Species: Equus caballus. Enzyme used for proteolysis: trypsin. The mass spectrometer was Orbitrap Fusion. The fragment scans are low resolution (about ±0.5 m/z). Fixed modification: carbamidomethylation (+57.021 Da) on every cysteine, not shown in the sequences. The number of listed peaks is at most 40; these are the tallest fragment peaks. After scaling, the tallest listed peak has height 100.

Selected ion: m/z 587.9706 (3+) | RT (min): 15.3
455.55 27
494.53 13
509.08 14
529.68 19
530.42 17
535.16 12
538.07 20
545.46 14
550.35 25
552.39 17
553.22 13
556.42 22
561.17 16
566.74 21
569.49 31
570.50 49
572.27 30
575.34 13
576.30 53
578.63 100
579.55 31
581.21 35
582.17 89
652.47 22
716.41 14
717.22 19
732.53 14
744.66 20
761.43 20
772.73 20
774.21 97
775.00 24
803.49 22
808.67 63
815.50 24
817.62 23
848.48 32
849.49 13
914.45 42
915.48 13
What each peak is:
mz,ion
761.43,y6
848.48,y7
652.47,y11++
716.41,y12++
774.21,y13++
572.27,b5
914.45,b8
808.67,b14++
582.17,precursor-H2O+++
849.49,y7 M+1
915.48,b8 M+1
Proposed peptides:
  SQDKLDQVSSEIREK (confidence 99%)
Mods: none; Monoisotopic mass: 1760.8905 Da; Error: -0.3 ppm; Intensity explained: 37%; Cleavages seen: 7 of 14; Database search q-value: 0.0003